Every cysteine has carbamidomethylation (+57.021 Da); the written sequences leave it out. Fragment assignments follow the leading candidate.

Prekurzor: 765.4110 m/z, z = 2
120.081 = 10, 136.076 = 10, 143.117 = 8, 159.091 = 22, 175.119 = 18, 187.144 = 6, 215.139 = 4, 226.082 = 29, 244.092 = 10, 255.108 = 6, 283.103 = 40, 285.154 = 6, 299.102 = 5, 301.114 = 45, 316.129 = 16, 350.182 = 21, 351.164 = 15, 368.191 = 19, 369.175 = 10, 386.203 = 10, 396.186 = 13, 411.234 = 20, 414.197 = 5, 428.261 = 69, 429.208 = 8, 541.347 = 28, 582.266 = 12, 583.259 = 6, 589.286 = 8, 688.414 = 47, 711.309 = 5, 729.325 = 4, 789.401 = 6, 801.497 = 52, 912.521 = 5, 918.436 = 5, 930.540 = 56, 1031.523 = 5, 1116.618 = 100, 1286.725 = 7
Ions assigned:
* 175.12 = y1
* 428.26 = y4
* 541.35 = y5
* 688.41 = y6
* 801.50 = y7
* 930.54 = y8
* 1116.62 = y9
* 1286.73 = y11
* 244.09 = b2
* 301.11 = b3
* 414.20 = b4
* 729.33 = b6
* 411.23 = y4-NH3
* 912.52 = y8-H2O
* 226.08 = b2-H2O
* 283.10 = b3-H2O
* 396.19 = b4-H2O
* 582.27 = b5-H2O
* 711.31 = b6-H2O
* 386.20 = a4
* 285.15 = int(NGI)
* 316.13 = int(WE)
* 120.08 = F immonium
* 159.09 = W immonium
Leading candidate: ENGIWELFLPGVR
How sure: 99%
Formula: C72H108N18O19 | Calculated mass: 1528.8038 Da | Precursor error: +2.4 ppm | Share of listed intensity explained: 82% | Bonds covered: 9 of 12 | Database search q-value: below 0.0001

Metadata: Peptides were generated by digestion with trypsin. MS instrument: Q Exactive | fragmentation: HCD.